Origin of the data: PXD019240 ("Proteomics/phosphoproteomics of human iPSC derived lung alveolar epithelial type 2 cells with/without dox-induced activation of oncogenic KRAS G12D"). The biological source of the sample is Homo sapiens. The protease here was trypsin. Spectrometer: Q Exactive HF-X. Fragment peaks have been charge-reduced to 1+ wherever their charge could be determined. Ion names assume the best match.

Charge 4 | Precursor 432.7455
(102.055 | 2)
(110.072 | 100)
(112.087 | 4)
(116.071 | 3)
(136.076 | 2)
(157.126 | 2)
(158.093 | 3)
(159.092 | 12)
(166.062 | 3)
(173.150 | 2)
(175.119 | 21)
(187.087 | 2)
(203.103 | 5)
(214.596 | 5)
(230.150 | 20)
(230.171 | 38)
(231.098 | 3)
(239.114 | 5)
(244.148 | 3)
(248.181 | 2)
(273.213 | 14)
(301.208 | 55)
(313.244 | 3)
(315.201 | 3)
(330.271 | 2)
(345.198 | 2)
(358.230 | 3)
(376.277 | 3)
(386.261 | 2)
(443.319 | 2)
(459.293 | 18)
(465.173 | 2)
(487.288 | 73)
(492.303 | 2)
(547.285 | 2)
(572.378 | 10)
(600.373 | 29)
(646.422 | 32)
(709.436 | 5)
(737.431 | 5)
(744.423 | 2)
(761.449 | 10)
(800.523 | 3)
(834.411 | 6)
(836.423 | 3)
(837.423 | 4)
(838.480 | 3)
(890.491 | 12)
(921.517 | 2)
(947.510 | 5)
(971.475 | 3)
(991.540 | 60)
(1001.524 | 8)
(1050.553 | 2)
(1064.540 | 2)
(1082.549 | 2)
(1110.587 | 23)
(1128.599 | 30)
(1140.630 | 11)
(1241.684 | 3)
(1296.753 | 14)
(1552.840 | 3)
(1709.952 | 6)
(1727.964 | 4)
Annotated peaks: y1 at 175.119, y3 at 646.422, y4 at 761.449, y5 at 890.491, y6 at 991.540, y7 at 1128.599, y8 at 1241.684, b1 at 301.208, b2 at 487.288, b3 at 600.373, b4 at 737.431, b5 at 838.480, b7 at 1082.549, y1-NH3 at 158.093, y3-NH3^2 at 315.201, y4-NH3 at 744.423, y7-H2O at 1110.587, b7-H2O at 1064.540, a1 at 273.213, a2 at 459.293, a3 at 572.378, a4 at 709.436, prec at 1727.964, TE-CO internal at 203.103, TE internal at 231.098, HT internal at 239.114, imm. E at 102.055, imm. H at 110.072, imm. R-NH3 at 112.087, imm. W at 159.092, whole tag at 230.171
Sequence: (tmt)-AWIHTEDNK(tmt)R - near certain
Calculated monoisotopic mass: 1726.9520 Da
Precursor error: +0.5 ppm
Backbone bonds with an ion: 8 of 9
From protein: Nuclear transcription factor Y subunit gamma (NFYC, Q13952)
Location: 84-93
Organism: Homo sapiens
Observed mass: 1726.953 Da
Order taken from the database: N8-K9